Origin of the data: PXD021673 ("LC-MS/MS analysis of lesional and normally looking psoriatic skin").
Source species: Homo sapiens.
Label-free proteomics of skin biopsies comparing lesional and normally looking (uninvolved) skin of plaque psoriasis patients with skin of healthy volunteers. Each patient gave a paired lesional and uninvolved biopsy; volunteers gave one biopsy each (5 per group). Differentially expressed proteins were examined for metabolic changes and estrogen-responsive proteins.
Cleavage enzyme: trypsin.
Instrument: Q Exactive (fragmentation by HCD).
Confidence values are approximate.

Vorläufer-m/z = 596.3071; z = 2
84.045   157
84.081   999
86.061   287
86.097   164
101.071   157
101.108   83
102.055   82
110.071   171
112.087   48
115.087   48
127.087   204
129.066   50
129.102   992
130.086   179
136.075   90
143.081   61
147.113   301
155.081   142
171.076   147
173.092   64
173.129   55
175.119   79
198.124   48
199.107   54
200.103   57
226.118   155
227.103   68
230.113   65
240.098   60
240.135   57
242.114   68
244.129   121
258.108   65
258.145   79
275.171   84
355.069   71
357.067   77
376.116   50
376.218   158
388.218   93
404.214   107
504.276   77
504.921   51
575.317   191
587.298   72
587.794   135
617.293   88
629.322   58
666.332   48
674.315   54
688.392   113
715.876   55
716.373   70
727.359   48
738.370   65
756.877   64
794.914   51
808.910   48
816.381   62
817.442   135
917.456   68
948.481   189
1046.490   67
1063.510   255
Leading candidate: KDMEIAQTQK
Confidence in the match: secure
Mods: none; Chemical formula: C49H86N14O18S; Calculated mass: 1190.5965 Da; Precursor mass error: +2.6 ppm; Matched intensity: 64%; Bond coverage: 9 of 9; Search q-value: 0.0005; From protein: Microtubule-associated protein 4 (MAP4, P27816); Protein positions: 590-599; Taxon: Homo sapiens; Residues the ladder does not order: none
Assignments: 84.045 -> imm E-H2O; 84.081 -> imm K-NH3; 86.097 -> imm L/I; 101.071 -> imm Q; 101.108 -> a1; 102.055 -> imm E; 129.102 -> y1-H2O; 130.086 -> y1-NH3; 147.113 -> y1; 226.118 -> b2-H2O; 227.103 -> b2-NH3; 244.129 -> b2; 258.145 -> y2-NH3; 275.171 -> y2; 376.116 -> int. DME; 376.218 -> y3; 504.276 -> y4; 575.317 -> y5; 587.298 -> p-H2O^2+; 587.794 -> p-NH3^2+; 617.293 -> b5; 688.392 -> y6; 816.381 -> b7; 817.442 -> y7; 948.481 -> y8; 1046.490 -> y9-NH3; 1063.510 -> y9